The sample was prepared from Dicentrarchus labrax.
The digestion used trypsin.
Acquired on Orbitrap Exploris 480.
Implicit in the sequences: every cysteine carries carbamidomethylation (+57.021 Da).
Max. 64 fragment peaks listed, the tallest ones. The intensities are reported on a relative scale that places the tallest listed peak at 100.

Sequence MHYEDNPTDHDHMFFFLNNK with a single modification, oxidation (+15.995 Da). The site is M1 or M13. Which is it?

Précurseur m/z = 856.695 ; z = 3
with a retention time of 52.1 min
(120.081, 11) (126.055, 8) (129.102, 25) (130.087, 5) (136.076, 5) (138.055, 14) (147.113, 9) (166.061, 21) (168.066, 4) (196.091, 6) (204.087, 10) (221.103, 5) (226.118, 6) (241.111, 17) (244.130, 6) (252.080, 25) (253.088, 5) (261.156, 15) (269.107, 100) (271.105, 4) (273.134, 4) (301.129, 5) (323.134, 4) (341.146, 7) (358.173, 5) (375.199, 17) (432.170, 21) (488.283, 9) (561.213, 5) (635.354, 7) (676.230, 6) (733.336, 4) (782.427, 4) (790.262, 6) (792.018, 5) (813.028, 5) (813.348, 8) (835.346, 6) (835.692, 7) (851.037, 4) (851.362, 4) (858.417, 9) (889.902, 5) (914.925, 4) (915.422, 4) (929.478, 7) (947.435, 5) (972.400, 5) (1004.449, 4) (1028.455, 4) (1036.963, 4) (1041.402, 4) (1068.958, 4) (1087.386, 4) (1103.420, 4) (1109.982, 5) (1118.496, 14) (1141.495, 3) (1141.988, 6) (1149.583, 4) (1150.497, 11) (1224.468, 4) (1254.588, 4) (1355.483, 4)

The site is M13, and the peptide is written MHYEDNPTDHDHM[Oxidation]FFFLNNK. Checked against b2 at 269.107, b3 at 432.170 and y18^2+ at 1150.497: M13 fits, no fit for M1.

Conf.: 99%
Labelled peaks:
imm F 120.081
y1-H2O 129.102
y1-NH3 130.087
imm Y 136.076
y1 147.113
a2 241.111
y2-NH3 244.130
y2 261.156
b2 269.107
internal HY-CO 273.134
internal HY 301.129
y3-NH3 358.173
y3 375.199
b3 432.170
y4 488.283
b4 561.213
y5 635.354
b5 676.230
y11^2+ 733.336
y6 782.427
y14^2+ 889.902
y7 929.478
y16^2+ 1004.449
y17-CH4SO^2+ 1036.963
y17^2+ 1068.958
b9 1103.420
y18-CH4SO^2+ 1118.496
y18-H2O^2+ 1141.495
y18-NH3^2+ 1141.988
y9-CH4SO 1149.583
y18^2+ 1150.497
b11 1355.483